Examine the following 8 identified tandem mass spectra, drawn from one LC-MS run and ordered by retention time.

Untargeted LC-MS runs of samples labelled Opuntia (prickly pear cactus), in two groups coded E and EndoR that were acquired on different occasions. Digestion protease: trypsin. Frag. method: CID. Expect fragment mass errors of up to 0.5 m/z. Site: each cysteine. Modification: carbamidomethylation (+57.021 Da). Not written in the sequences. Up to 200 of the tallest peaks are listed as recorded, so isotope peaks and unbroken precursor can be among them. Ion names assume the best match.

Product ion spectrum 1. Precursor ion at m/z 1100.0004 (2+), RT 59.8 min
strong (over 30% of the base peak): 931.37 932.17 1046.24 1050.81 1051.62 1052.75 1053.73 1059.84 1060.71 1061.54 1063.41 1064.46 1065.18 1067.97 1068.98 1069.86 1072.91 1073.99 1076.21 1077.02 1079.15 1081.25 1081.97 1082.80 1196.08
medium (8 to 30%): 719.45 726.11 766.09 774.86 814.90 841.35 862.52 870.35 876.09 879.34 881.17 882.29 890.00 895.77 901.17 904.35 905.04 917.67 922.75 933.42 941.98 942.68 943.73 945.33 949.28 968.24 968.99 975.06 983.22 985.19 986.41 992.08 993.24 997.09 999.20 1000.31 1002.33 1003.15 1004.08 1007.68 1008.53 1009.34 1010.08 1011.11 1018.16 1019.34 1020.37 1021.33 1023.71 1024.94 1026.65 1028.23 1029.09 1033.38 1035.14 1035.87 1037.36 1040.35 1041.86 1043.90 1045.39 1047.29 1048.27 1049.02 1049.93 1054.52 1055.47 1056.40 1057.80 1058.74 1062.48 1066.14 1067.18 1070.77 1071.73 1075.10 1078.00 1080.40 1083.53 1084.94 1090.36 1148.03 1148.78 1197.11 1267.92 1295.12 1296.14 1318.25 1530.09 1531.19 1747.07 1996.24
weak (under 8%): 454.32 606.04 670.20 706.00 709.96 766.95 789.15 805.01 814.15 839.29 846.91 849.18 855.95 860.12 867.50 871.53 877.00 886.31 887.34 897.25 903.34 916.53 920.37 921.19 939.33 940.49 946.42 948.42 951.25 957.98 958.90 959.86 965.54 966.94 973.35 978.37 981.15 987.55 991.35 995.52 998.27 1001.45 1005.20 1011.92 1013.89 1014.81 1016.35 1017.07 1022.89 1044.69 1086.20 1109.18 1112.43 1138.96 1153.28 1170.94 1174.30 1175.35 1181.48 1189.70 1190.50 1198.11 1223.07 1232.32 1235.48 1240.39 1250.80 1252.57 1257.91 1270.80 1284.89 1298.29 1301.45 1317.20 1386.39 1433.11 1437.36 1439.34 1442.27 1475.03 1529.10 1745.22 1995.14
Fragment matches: y8 = 881.17, b5 = 454.32, b9 = 904.35, b11 +VW = 1189.70, b9-H2O = 886.31, y8 isotope = 882.29
Proposed peptide: IALGVSESM[Oxidation]VWEDCSDTVGK (probable)
Elemental formula: C92H147N23O35S2 | Bond coverage: 4 of 19

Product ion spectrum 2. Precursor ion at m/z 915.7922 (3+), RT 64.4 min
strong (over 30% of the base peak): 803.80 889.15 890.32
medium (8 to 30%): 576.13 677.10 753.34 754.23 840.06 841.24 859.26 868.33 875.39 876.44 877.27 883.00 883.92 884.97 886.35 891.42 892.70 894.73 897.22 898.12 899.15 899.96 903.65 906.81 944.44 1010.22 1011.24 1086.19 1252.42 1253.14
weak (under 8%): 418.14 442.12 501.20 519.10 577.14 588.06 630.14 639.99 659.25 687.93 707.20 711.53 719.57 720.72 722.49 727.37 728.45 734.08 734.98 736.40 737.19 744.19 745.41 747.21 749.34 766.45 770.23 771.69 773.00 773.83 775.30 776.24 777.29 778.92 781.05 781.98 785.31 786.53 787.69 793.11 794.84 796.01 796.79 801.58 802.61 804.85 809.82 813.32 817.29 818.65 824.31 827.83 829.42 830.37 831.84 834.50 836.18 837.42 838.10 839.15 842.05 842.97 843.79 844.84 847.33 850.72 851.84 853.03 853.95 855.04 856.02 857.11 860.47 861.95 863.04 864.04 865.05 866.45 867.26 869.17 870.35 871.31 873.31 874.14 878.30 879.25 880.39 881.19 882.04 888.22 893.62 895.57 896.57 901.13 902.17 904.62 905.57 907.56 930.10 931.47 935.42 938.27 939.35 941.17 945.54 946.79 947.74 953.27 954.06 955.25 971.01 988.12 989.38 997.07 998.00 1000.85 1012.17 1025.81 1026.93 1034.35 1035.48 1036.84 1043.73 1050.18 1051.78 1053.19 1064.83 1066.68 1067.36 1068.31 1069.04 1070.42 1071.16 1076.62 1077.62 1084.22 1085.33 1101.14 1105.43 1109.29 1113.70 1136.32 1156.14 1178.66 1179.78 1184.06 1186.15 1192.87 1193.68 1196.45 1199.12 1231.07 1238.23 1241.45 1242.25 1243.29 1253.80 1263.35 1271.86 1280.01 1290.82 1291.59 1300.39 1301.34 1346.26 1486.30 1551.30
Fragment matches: y5 = 519.10, y6 +G = 576.13, y7 +T = 677.10, y8 +Y = 840.06, y10 +GL = 1010.22, y24^2+ = 1252.42, b10 = 1068.31, b11 +K = 1196.45, b16^2+ = 868.33, b17^2+ +G = 897.22, b16-H2O^2+ = 859.26, b18-H2O^2+ = 944.44, y8 isotope = 841.24, y10 isotope = 1011.24
Proposed peptide: QIFSEFTGGTKPVDEVGLYTGTGDVK (probable)
Elemental formula: C123H189N29O42 | Bond coverage: 9 of 25

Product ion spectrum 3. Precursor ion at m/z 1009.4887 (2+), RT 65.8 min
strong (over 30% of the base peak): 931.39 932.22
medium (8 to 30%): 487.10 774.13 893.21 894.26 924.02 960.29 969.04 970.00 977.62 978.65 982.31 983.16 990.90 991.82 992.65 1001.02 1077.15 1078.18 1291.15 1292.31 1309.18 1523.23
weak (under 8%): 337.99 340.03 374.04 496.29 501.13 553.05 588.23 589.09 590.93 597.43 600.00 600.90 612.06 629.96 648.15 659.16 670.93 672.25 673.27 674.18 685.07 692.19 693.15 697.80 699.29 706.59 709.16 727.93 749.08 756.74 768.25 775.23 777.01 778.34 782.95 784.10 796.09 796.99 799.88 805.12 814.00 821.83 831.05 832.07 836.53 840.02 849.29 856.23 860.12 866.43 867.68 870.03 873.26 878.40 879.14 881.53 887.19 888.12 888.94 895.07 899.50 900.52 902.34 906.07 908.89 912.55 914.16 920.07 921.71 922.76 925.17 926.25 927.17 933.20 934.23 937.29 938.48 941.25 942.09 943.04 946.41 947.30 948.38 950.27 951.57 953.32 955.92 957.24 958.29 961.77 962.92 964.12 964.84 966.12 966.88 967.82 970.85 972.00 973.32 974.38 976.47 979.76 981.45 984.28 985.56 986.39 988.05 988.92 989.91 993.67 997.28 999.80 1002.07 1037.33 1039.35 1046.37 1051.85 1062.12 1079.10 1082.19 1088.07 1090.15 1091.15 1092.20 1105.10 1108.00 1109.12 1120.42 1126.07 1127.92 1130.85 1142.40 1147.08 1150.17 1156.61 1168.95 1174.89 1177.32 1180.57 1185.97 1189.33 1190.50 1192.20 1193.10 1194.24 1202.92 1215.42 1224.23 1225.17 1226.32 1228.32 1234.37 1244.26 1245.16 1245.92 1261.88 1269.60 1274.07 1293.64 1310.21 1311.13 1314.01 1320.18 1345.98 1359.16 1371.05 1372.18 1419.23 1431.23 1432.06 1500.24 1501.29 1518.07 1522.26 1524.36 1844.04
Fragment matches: y5 = 588.23, y7 +DA = 774.13, y16^2+ = 931.39, b5 = 496.29, y7 isotope = 775.23
Proposed peptide: GVPEINVCM[Oxidation]DIDASNVLR (probable)
Elemental formula: C83H140N24O30S2 | Bond coverage: 4 of 17

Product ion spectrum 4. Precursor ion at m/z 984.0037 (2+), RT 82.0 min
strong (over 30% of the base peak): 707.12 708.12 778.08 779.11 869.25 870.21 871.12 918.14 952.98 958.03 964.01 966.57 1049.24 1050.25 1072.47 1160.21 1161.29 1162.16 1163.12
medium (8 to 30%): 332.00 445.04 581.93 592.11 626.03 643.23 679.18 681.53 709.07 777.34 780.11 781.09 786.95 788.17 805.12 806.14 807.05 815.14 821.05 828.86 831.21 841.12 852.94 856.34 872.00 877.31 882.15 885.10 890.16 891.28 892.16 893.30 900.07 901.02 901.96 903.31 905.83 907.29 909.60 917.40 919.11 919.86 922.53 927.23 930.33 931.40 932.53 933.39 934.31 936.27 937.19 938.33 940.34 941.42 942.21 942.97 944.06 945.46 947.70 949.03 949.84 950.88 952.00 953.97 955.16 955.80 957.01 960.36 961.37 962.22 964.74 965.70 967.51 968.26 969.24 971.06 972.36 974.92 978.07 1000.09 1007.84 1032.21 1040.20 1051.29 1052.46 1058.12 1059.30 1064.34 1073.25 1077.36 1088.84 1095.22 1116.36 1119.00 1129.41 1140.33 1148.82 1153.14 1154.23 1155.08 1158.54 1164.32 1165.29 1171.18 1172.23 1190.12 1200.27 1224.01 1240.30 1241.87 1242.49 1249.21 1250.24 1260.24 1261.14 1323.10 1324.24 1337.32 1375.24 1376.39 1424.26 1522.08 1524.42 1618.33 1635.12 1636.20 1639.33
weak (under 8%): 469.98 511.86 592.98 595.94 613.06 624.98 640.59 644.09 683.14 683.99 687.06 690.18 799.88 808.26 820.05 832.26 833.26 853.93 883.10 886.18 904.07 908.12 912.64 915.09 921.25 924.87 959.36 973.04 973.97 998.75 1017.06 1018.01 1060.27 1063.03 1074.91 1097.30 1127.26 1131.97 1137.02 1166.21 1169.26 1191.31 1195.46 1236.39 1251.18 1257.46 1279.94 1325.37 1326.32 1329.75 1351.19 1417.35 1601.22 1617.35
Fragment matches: y3 +NAK = 332.00, y4 +I = 445.04, y5 +F = 592.11, y6 +D = 707.12, y7 +A = 778.08, y8 +L = 891.28, y9 +S = 978.07, y10 +A = 1049.24, y12 +SI = 1249.21, y17^2+ = 870.21, b8 = 805.12, b9 +I = 918.14, b13 = 1260.24, b14 +D = 1375.24, b6-H2O = 613.06, b9-H2O = 900.07, p-H2O^2+ = 974.92, y5 isotope = 592.98, y6 isotope = 708.12, y7 isotope = 779.11, b9-H2O isotope = 901.02, y10 isotope = 1050.25, b14 isotope = 1376.39
Proposed peptide: LDVTDSSSIASLADFINAK (secure)
Elemental formula: C85H139N21O32 | Bond coverage: 11 of 18

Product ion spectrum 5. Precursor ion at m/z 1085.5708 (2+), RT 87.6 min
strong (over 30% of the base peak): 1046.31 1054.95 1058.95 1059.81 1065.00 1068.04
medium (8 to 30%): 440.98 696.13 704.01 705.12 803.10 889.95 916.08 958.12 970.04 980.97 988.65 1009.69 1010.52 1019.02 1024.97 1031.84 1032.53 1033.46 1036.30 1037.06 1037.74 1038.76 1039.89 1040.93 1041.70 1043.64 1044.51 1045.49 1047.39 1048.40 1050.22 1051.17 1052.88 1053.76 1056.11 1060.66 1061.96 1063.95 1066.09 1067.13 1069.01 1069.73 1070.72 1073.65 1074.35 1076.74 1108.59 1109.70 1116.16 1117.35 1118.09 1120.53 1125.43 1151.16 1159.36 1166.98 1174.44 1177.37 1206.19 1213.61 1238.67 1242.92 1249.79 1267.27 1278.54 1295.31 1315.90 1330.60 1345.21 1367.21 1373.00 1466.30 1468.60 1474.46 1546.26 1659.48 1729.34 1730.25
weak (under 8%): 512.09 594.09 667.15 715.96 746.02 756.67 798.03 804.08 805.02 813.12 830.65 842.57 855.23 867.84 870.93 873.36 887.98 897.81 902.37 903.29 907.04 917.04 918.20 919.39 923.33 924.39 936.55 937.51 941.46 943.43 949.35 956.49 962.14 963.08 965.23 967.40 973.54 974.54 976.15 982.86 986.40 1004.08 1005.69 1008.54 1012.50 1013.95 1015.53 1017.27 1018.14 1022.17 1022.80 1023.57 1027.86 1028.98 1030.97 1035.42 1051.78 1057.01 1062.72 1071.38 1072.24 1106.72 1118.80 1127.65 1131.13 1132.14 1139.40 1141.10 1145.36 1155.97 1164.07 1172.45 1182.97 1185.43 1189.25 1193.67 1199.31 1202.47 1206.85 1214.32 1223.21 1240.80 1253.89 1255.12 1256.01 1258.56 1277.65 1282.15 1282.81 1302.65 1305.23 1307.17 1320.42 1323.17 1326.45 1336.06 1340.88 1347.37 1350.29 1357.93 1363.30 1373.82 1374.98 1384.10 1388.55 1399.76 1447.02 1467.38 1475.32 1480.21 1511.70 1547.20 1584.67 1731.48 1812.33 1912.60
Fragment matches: y6 = 704.01, y7 +V = 803.10, y9 +EI = 1045.49, y14 = 1474.46, b5 = 440.98, b6 +A = 512.09, b8 +LA = 696.13, b13 = 1125.43, b12-H2O = 1036.30, p-H2O^2+ = 1076.74, y7 isotope = 804.08, y14 isotope = 1475.32
Proposed peptide: GQAAIALATGEAAEIVSEELAR (probable)
Elemental formula: C92H156N26O34 | Bond coverage: 6 of 21

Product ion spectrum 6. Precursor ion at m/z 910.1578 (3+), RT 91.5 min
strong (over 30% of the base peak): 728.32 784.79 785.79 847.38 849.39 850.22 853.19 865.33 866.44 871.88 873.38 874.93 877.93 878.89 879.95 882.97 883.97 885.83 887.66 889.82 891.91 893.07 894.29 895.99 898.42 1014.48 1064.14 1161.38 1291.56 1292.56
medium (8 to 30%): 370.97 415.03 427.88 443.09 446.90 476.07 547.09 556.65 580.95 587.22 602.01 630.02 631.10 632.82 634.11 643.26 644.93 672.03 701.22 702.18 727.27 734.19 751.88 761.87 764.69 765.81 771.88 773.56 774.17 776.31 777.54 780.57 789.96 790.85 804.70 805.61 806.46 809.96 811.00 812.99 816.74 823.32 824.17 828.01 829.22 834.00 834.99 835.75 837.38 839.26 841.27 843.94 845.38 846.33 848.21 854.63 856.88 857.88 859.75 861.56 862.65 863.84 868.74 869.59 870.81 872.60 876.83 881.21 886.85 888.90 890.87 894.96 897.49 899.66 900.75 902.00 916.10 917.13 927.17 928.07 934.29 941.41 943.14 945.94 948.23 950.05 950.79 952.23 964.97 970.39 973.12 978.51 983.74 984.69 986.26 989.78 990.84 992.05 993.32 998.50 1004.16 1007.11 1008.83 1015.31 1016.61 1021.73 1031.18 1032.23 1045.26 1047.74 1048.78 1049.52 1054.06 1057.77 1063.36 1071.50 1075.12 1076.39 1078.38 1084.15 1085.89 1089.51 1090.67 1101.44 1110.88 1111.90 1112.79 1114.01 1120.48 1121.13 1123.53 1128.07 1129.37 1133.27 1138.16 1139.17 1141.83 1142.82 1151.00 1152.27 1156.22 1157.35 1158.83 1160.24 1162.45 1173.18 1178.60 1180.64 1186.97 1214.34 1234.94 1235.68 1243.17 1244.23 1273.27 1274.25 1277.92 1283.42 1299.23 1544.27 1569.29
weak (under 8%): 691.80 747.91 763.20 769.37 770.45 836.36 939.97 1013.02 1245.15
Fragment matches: y15^2+ = 835.75, y16^2+ +L = 891.91, y23^3+ = 853.19, b13^2+ = 672.03, b14^2+ +L = 728.32, b15^2+ +I = 784.79, b16^2+ +E = 849.39, b18^2+ +DS = 950.79, b19^2+ +Q = 1014.48, b20^2+ +V = 1064.14, b21^2+ +N = 1121.13, b21^3+ = 747.91, b22^2+ +D = 1178.60, b24^2+ +LL = 1291.56
Proposed peptide: GDTHLAVDHLILGLIEDSQVNDLLK (probable)
Elemental formula: C120H198N32O40 | Bond coverage: 13 of 24

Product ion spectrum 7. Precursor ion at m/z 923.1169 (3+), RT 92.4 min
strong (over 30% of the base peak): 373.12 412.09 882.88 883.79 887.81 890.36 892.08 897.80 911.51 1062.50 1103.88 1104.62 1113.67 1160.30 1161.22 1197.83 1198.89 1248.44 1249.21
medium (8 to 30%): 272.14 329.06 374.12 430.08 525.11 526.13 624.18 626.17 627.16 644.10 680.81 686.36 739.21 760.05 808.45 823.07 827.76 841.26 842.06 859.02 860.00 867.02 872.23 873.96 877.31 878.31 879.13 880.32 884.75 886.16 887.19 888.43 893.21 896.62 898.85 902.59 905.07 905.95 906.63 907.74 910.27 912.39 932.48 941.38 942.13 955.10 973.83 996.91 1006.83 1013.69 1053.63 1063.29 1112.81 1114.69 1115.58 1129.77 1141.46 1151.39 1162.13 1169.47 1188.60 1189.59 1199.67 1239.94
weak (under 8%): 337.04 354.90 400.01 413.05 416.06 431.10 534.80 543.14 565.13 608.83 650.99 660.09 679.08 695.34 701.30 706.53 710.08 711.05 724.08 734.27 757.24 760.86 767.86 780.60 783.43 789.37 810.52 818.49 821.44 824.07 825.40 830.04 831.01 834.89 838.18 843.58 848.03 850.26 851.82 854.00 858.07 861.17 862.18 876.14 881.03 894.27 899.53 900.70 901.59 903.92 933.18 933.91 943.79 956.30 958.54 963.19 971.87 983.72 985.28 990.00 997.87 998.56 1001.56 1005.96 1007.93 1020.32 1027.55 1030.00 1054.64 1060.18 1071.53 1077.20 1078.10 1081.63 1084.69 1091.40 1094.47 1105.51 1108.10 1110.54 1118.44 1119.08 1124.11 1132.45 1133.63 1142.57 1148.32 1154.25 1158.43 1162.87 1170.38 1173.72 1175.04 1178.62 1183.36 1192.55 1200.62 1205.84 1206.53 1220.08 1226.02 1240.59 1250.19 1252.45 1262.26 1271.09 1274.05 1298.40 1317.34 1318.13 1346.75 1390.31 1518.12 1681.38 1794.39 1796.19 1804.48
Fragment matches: y2 +PR = 272.14, y3 +T = 373.12, y4 +G = 430.08, b10 = 1118.44, b14^2+ = 760.05, b15^2+ +Y = 841.26, b16^2+ +L = 897.80, b17^2+ +S = 941.38, b19^2+ +EL = 1062.50, b21^2+ +TL = 1169.47, b22^2+ +G = 1197.83, b23^2+ +T = 1248.44, b13-H2O^2+ = 686.36, b17-H2O^2+ = 932.48, b18-H2O^2+ = 996.91, b19-H2O^2+ = 1053.63, b20-H2O^2+ = 1103.88, y3 isotope = 374.12, y4 isotope = 431.10
Proposed peptide: IPSLDEDYGQEAAEYLSELTLGTPR (probable)
Elemental formula: C121H187N29O45 | Bond coverage: 9 of 24

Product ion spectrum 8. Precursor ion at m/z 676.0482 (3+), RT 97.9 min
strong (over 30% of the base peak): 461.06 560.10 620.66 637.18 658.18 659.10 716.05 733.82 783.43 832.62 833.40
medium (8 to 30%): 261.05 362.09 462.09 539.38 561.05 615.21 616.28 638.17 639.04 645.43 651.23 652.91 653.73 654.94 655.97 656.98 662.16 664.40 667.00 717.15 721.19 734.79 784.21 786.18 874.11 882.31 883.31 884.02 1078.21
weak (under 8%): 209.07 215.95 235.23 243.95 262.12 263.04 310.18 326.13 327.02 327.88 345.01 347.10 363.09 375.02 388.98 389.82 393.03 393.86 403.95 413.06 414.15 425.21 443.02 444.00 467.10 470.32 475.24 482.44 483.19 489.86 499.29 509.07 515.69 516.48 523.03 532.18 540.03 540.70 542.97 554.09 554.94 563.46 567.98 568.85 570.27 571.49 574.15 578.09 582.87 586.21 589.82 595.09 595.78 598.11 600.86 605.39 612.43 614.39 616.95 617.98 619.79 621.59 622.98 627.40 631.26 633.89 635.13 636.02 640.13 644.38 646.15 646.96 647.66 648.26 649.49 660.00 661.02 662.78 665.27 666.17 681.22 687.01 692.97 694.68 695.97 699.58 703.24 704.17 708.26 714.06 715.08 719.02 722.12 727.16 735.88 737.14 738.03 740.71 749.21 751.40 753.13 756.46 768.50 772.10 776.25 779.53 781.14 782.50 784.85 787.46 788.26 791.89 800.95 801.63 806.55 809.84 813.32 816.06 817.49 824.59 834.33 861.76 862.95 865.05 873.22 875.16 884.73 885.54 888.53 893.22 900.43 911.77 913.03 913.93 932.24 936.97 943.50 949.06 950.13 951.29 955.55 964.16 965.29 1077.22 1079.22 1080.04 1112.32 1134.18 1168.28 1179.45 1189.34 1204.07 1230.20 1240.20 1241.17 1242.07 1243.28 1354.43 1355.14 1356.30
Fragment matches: y2 +NK = 261.05, y3 +T = 362.09, y4 +V = 461.06, y5 +V = 560.10, y7 +LL = 786.18, y15^2+ = 882.31, b2 +YV = 263.04, b4 +YQ = 554.09, b5 +P = 651.23, b9^2+ = 539.38, b10^2+ +Y = 620.66, b12^2+ +LL = 733.82, b13^2+ +V = 783.43, b14^2+ +V = 833.40, b15^2+ +T = 883.31, y3 isotope = 363.09, y4 isotope = 462.09, y5 isotope = 561.05
Proposed peptide: YVYQPIEALYLLVVTNK (probable)
Elemental formula: C98H152N20O26 | Bond coverage: 9 of 16